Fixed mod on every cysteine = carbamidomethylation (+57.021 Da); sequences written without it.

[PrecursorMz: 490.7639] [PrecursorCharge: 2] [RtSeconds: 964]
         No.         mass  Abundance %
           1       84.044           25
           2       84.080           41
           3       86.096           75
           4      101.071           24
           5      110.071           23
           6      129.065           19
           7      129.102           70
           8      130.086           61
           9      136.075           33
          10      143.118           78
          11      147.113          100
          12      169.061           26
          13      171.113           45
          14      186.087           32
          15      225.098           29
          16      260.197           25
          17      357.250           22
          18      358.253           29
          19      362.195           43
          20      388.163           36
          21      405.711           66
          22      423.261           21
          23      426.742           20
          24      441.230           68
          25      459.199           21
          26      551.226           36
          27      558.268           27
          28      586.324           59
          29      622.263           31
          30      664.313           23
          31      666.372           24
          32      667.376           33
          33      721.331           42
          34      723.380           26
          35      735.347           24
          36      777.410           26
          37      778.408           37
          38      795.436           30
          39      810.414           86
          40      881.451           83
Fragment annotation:
m/z 147.113: y(1)
m/z 260.197: y(2)
m/z 423.261: y(3)
m/z 586.324: y(4)
m/z 723.380: y(5)
m/z 362.195: y(5)++
m/z 810.414: y(6)
m/z 405.711: y(6)++
m/z 881.451: y(7)
m/z 441.230: y(7)++
m/z 171.113: b(2)
m/z 558.268: b(5)
m/z 721.331: b(6)
m/z 129.102: y(1)-H2O
m/z 130.086: y(1)-NH3
m/z 143.118: a(2)
m/z 225.098: int(SH)
m/z 388.163: int(SHY)
m/z 459.199: int(ASHY)
m/z 551.226: int(SHYY)
m/z 84.080: imm K-NH3
m/z 86.096: imm L/I
m/z 110.071: imm H
m/z 136.075: imm Y
Potential peptides:
- VASHYYIK 99%
Formula: C47H69N11O12
Protein match: Activating signal cointegrator 1 complex subunit 3 family 1 ASCC3L1, putative (TGME49_223390, S8G5E6)
Location: 1041-1048
Taxon: Toxoplasma gondii
Order taken from the database: none

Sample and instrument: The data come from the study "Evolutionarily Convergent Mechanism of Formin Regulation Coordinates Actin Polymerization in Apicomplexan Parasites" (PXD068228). The biological material was derived from Toxoplasma gondii ME49. The study asks how formin 1 (FRM1) in Toxoplasma gondii is positioned at the parasite apex and regulated during the switch from intracellular replication to motility. Proteins bound to beads, likely co-purifying with FRM1, were identified by mass spectrometry; this revealed a complex with a protein methyltransferase. Sample conditions: strain: ME49; extract: in-gel tryptic digest. The proteins had been digested by trypsin. Instrument: Orbitrap Eclipse.